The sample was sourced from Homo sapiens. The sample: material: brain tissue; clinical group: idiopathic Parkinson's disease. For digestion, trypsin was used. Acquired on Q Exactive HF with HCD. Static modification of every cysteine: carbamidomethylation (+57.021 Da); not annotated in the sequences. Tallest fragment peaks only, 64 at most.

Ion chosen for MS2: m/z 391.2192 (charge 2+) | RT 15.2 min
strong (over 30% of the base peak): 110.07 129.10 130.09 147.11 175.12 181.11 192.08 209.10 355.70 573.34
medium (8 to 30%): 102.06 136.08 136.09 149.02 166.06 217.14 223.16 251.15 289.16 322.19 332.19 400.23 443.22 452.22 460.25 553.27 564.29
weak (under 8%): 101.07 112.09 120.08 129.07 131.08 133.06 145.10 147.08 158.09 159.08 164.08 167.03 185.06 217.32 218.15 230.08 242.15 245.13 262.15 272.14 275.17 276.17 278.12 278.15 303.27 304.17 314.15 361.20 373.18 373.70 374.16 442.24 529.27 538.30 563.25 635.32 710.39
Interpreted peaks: y1 at 147.11, y2 at 218.15, y3 at 275.17, y4 at 332.19, y5 at 460.25, y6 at 573.34, y7 at 710.39, y7++ at 355.70, b2 at 209.10, b3 at 322.19, b6 at 564.29, b7 at 635.32, y1-H2O at 129.10, y1-NH3 at 130.09, y5-NH3 at 443.22, b3-H2O at 304.17, b5-H2O++ at 245.13, a2 at 181.11, internal GA at 129.07, internal HL-CO at 223.16, internal LQ at 242.15, internal HL at 251.15, internal QGGA at 314.15, Imm-Q at 101.07, Imm-H at 110.07
Proposed sequence: AHLQGGAK
Match confidence: firm
Other contenders: none
Molecular formula: C33H56N12O10
Calculated mass: 780.4242 Da
Precursor error: -0.5 ppm
Bond coverage: 7 of 7
Protein: Glyceraldehyde-3-phosphate dehydrogenase (GAPDH, P04406)
Neutral mass: 780.424 Da
Cleavage: one end was not made by the enzyme